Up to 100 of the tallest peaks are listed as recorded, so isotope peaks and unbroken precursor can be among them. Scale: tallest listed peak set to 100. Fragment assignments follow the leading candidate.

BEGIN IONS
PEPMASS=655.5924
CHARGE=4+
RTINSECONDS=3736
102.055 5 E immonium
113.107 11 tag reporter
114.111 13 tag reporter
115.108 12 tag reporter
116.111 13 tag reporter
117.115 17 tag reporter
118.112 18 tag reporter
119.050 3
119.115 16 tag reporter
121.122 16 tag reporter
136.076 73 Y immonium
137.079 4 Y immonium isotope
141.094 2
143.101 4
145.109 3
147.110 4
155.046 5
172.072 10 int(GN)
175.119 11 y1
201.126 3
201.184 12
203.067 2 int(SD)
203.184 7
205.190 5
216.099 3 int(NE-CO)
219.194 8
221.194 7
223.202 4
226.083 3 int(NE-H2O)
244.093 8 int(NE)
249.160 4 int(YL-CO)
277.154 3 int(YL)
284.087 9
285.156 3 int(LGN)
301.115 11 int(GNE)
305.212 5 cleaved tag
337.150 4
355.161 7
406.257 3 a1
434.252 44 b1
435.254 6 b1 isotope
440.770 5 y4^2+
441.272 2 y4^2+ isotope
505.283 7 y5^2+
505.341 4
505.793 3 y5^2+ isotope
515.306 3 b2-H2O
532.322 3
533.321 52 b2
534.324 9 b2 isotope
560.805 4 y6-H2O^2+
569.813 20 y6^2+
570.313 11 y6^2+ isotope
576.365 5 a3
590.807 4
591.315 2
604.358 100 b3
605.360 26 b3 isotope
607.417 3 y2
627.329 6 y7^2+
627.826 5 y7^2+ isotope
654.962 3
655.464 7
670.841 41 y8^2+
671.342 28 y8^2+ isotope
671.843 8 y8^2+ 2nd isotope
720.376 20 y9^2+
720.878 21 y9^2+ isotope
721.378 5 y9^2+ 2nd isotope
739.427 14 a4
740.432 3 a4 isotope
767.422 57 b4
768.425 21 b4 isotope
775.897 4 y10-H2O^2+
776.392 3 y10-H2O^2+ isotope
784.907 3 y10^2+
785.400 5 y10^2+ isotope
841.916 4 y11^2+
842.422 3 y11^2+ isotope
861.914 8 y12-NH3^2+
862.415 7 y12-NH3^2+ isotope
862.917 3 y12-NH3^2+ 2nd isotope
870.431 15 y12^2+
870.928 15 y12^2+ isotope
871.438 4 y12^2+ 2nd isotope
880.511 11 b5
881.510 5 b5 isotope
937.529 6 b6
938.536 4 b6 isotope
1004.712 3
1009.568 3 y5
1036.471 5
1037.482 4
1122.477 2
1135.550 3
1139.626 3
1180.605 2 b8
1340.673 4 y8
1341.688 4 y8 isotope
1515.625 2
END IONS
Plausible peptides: {"[iTRAQ8plex]-EVAYLGNEVSDEEC[Carbamidomethyl]LK[iTRAQ8plex]R": "99%"}
Calculated mass: 2618.3471 Da; Explained intensity: 87%; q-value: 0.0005; Source protein: N-acylneuraminate cytidylyltransferase (Cmas, P69060); Neutral mass: 2618.340 Da

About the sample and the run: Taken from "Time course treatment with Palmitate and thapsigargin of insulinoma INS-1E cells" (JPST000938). The origin of the sample is Rattus rattus. Sample details: material: INS-1E insulinoma cells; strain: INS-1E. The digesting enzyme was trypsin. How were the spectra acquired? On LTQ Orbitrap Velos, using HCD.